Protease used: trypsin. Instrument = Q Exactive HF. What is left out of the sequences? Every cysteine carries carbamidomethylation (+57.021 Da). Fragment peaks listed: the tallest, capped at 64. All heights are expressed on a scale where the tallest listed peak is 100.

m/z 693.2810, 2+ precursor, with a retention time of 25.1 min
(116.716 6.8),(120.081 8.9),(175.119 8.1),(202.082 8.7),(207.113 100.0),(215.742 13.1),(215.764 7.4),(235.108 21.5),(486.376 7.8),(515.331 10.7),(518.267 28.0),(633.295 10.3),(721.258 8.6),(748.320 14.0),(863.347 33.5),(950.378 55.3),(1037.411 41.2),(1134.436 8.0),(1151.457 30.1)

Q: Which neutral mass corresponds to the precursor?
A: A neutral mass of 1384.547 Da follows from (m/z − 1.00728) × 2.

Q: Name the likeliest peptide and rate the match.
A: SFNSSDDDSQQR
Conf.: confident, 99%

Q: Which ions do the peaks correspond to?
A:
- y1, 175.119
- y4, 518.267
- y5, 633.295
- y6, 748.320
- y7, 863.347
- y8, 950.378
- y9, 1037.411
- y10, 1151.457
- b2, 235.108
- y10-NH3, 1134.436
- a2, 207.113
- NS internal, 202.082
- F immonium, 120.081

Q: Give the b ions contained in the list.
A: b2.